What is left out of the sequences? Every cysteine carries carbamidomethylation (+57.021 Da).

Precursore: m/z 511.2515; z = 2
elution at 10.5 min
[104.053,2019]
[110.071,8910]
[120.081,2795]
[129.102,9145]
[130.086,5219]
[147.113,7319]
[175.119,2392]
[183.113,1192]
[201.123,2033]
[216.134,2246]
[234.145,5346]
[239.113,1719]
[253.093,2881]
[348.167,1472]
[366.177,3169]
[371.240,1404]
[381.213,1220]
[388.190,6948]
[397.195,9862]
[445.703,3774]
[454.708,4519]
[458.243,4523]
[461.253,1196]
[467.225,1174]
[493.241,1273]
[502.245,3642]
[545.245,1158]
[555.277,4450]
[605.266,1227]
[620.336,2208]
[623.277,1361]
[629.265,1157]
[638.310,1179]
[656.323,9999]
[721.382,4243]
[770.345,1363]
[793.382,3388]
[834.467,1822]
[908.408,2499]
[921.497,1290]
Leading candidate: LDHTSSFSK, high
Calculated mass: 1020.4876 Da
Precursor mass error: +0.8 ppm
Explained intensity: 80%
Cleavages seen: 7 of 8
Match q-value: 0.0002
Protein match: Protein phosphatase Slingshot homolog 1 (SSH1, Q8WYL5)
Residues: 905-913
Residues whose order the peaks leave open: none
Fragment assignments:
m/z 110.071: imm. H
m/z 120.081: imm. F
m/z 129.102: y1-H2O
m/z 130.086: y1-NH3
m/z 147.113: y1
m/z 201.123: a2
m/z 216.134: y2-H2O
m/z 234.145: y2
m/z 239.113: internal HT
m/z 253.093: internal DH
m/z 348.167: b3-H2O
m/z 366.177: b3
m/z 381.213: y3
m/z 388.190: y7-H2O++
m/z 397.195: y7++
m/z 445.703: y8-H2O++
m/z 454.708: y8++
m/z 467.225: b4
m/z 502.245: precursor-H2O++
m/z 555.277: y5
m/z 623.277: b6-H2O
m/z 638.310: y6-H2O
m/z 656.323: y6
m/z 770.345: b7-H2O
m/z 793.382: y7
m/z 908.408: y8

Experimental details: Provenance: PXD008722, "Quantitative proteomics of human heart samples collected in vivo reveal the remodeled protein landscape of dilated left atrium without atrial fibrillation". The sample under study is from Homo sapiens. Deep label-free proteomics of cardiac biopsies taken during mitral valve surgery from patients with mitral valve regurgitation and dilated left atrium but no atrial fibrillation, comparing right atrium, left atrium and left ventricle. These runs cover only right atrial biopsies from three individuals, each pre-fractionated into 12 high-pH fractions. The sample: material: right atrium biopsy; clinical group: mitral valve regurgitation; fraction: 11. Digestion protease: trypsin. Measured on Q Exactive (HCD).